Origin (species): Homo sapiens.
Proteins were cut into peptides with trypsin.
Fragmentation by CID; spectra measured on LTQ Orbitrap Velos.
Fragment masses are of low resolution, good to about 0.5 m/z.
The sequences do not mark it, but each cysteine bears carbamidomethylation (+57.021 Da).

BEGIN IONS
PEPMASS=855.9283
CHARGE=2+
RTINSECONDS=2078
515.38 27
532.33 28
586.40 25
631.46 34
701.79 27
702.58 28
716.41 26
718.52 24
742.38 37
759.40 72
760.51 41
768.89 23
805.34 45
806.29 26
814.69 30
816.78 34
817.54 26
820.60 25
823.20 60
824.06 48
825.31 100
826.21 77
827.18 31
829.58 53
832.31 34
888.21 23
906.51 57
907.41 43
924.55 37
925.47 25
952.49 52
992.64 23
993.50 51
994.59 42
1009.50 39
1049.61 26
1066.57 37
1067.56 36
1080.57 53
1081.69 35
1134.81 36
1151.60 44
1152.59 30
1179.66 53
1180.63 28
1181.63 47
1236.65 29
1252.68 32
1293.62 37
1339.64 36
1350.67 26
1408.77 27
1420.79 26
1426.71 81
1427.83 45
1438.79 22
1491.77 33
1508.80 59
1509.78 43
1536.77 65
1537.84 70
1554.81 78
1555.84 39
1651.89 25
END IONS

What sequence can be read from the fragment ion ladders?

Charge 2+ and m/z 855.9283 put the neutral mass of the precursor at 1709.842 Da.

y series from the C-terminal end, starting value H2O + H+ (19.018):
y? 532.33: +513.31 = an unresolved gap
y? 702.58: +170.25 = a mass that would fit A + V, or G + L/I
y? 759.40: +56.82 = G
y? 906.51: +147.11 = F
y? 993.50: +86.99 = S
y? 1080.57: +87.07 = S
y? 1181.63: +101.06 = T
y? 1252.68: +71.05 = A
y? 1339.64: +86.96 = S
y? 1426.71: +87.07 = S
y? 1554.81: +128.10 = K/Q
Spacing between the final y ion and MH+: 156.04 = R

Reading from the N-terminal end, the b series starts at a proton (1.007):
b? 631.46: +630.45 = an unresolved gap
b? 718.52: +87.06 = S
b? 805.34: +86.82 = S
b? 952.49: +147.15 = F
b? 1009.50: +57.01 = G
b? 1066.57: +57.07 = G
b? 1179.66: +113.09 = L/I
b? 1236.65: +56.99 = G
b? 1293.62: +56.97 = G
b? 1350.67: +57.05 = G
b? 1536.77: +186.10 = a mass that would fit W, or A + D, or E + G, or S + V
From the final b ion to the whole peptide (MH+ minus water): 156.07 = R

What the steps support is R(K/Q)SSATSSFGGLGGG<186.10>R; they leave the rest open. Any L could be I.

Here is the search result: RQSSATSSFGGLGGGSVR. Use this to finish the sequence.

The gap of 186.10 is SV, calculated 186.100.
Peptide mass: 1709.845 Da (calculated).

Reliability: 99%
Identified fragments: 515.38: y6-NH3, 532.33: y6, 631.46: b6, 702.58: y8, 718.52: b7, 759.40: y9, 760.51: y9 isotope, 768.89: b17++ or y17-H2O++, 805.34: b8, 806.29: b8 isotope, 906.51: y10, 952.49: b9, 993.50: y11, 1009.50: b10, 1066.57: b11, 1080.57: y12, 1081.69: y12 isotope, 1179.66: b12, 1180.63: b12 isotope, 1181.63: y13, 1236.65: b13, 1252.68: y14, 1293.62: b14, 1339.64: y15, 1350.67: b15, 1408.77: y16-H2O, 1426.71: y16, 1427.83: y16 isotope, 1536.77: b17, 1554.81: y17, 1555.84: y17 isotope